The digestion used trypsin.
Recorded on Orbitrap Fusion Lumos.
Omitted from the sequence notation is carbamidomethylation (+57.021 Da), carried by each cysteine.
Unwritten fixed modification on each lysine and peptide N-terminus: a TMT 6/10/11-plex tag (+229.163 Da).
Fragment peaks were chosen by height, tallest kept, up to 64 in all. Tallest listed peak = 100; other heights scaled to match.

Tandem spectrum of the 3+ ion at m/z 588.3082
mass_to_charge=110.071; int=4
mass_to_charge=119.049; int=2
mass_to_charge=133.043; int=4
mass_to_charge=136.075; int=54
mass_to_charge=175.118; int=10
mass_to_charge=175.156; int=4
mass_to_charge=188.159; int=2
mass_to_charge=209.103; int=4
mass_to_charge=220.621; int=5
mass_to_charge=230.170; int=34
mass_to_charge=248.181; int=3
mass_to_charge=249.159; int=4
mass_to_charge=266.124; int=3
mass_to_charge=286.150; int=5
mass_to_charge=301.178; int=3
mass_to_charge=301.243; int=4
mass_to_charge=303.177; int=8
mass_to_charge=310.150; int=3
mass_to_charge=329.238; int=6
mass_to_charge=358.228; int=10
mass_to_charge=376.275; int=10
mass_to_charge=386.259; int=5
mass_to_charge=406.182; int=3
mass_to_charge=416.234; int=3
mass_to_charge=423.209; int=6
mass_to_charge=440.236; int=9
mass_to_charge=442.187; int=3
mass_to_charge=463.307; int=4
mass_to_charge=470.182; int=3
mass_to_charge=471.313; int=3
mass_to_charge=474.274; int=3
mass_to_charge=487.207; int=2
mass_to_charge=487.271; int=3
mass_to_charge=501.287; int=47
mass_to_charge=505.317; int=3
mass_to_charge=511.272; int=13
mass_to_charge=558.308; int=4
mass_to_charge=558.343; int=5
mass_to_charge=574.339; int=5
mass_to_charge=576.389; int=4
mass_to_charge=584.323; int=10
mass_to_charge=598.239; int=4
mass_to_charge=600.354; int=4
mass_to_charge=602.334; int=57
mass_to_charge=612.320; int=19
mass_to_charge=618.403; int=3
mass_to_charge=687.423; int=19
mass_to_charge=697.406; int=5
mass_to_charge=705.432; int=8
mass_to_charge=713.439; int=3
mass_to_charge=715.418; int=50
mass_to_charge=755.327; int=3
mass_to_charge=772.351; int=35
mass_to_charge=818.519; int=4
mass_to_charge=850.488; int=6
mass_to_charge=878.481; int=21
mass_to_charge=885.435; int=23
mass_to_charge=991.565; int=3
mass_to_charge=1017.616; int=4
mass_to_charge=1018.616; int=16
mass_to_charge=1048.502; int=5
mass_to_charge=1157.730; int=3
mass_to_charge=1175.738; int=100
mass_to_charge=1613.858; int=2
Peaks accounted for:
y1 +R: 175.118
y2 +Q: 303.177
y3 +H: 440.236
y3++: 220.621
y4 +A: 511.272
y5 +T: 612.320
y6 +C: 772.351
y7 +L: 885.435
y8 +Y: 1048.502
b1 +V: 329.238
b2 +G: 386.259
b3 +N(+0.98): 501.287
b4 +T: 602.334
b5 +L: 715.418
b6 +Y: 878.481
b7 +L: 991.565
y2-NH3: 286.150
y3-NH3: 423.209
y6-NH3: 755.327
b4-H2O: 584.323
b5-H2O: 697.406
a1: 301.243
a4: 574.339
a5: 687.423
a6: 850.488
internal-AH: 209.103
internal-HQ: 266.124
internal-TAH: 310.150
internal-CTAH: 470.182
immonium H: 110.071
immonium C(cam): 133.043
immonium Y: 136.075
cleaved tag: 230.170
Best hit: VGN(+0.98)TLYLCTAHQR
Match confidence: high
Mods: deamidation on N3
Chemical formula: C73[13C]4H124N21[15N]O23S
Theoretical neutral mass: 1761.9035 Da
Precursor mass error: -0.4 ppm
Bonds covered: 12 of 12
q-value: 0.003
Neutral mass: 1761.903 Da